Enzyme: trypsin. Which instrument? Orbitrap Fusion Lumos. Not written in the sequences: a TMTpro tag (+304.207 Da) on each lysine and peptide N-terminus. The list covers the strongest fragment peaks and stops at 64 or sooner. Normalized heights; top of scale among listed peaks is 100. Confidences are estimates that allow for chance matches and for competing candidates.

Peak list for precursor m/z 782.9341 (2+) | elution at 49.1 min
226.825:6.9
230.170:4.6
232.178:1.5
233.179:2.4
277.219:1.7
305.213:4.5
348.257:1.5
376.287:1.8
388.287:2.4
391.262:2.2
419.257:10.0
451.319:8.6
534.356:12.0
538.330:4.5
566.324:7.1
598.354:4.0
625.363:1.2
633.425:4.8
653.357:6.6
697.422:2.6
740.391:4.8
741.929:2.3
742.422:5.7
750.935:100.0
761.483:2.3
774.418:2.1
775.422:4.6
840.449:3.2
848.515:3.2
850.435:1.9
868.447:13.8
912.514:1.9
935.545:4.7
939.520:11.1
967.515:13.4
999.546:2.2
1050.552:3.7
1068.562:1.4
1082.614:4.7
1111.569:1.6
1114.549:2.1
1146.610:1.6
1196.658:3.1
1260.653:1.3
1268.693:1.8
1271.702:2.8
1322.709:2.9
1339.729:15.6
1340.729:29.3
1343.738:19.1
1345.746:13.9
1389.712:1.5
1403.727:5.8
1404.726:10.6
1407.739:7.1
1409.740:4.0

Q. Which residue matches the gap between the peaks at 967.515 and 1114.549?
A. The observed gap, 147.034, agrees with the residue mass of methionine (M) with oxidation, 147.035.

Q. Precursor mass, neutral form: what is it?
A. 1563.854 Da. Working: subtract the proton mass 1.00728 from the m/z, then multiply by 2.

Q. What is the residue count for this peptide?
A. It has 8 residues.

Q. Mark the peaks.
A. 451.319 [y(1)], 598.354 [y(2)], 697.422 [y(3)], 912.514 [y(5)], 999.546 [y(6)], 1146.610 [y(7)], 419.257 [b(1)], 566.324 [b(2)], 653.357 [b(3)], 740.391 [b(4)], 868.447 [b(5)], 967.515 [b(6)], 1114.549 [b(7)], 534.356 [y(2)-CH4SO], 633.425 [y(3)-CH4SO], 761.483 [y(4)-CH4SO], 848.515 [y(5)-CH4SO], 935.545 [y(6)-CH4SO], 1082.614 [y(7)-CH4SO], 850.435 [b(5)-H2O], 1050.552 [b(7)-CH4SO], 391.262 [a(1)], 538.330 [a(2)], 625.363 [a(3)], 840.449 [a(5)], 939.520 [a(6)], 750.935 [prec-CH4SO^2], 774.418 [prec-NH3^2], 305.213 [tag ion]

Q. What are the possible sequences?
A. NFSSQVM(+15.99)K, probability 0.99